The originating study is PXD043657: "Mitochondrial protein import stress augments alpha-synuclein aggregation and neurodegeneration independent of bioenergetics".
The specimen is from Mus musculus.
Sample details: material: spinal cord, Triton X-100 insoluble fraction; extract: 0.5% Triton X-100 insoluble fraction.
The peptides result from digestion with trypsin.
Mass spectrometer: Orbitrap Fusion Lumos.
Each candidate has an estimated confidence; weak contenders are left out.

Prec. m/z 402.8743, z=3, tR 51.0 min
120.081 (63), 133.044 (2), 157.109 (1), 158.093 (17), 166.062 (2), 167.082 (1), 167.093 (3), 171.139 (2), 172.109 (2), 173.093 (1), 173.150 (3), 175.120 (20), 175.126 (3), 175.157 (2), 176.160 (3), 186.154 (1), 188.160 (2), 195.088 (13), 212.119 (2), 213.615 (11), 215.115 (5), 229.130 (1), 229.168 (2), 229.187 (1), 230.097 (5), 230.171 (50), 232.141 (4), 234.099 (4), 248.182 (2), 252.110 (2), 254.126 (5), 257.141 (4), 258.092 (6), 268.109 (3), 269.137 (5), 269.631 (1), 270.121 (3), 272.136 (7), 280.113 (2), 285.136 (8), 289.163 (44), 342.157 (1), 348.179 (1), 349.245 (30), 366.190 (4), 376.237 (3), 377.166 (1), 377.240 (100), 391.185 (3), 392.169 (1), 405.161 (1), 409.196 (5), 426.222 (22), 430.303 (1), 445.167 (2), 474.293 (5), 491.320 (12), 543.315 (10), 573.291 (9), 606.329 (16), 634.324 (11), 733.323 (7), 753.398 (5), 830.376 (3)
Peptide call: [+229.1629]-FPC[+57.0215]FHGGR (99%)
PTMs: a TMT 6/10/11-plex tag on the N-terminus and carbamidomethylation on C3; Molecular formula: C52[13C]4H80N15[15N]O12S; Calculated monoisotopic mass: 1205.5967 Da; Backbone bonds with an ion: 7 of 7; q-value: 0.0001; Source protein: Contactin-associated protein 1 (Cntnap1, O54991); Protein positions: 967-974; Protein's organism: Mus musculus; Precursor neutral mass: 1205.601 Da
Matched peaks:
120.08  imm F
133.04  imm C(cam)
157.11  y1-H2O
158.09  y1-NH3
167.09  internal HG-CO
175.12  y1
195.09  internal HG
213.62  y4++
215.12  y2-NH3
230.10  internal PC[+57.0215]-CO
230.17  cleaved tag
232.14  y2
252.11  internal HGG
257.14  internal FH-CO
258.09  internal PC[+57.0215]
272.14  y3-NH3
285.14  internal FH
289.16  y3
342.16  internal FHG
349.25  a1
377.24  b1
405.16  internal PC[+57.0215]F
409.20  y4-NH3
426.22  y4
445.17  internal C[+57.0215]FH
474.29  b2
573.29  y5
606.33  a3
634.32  b3
733.32  y6
830.38  y7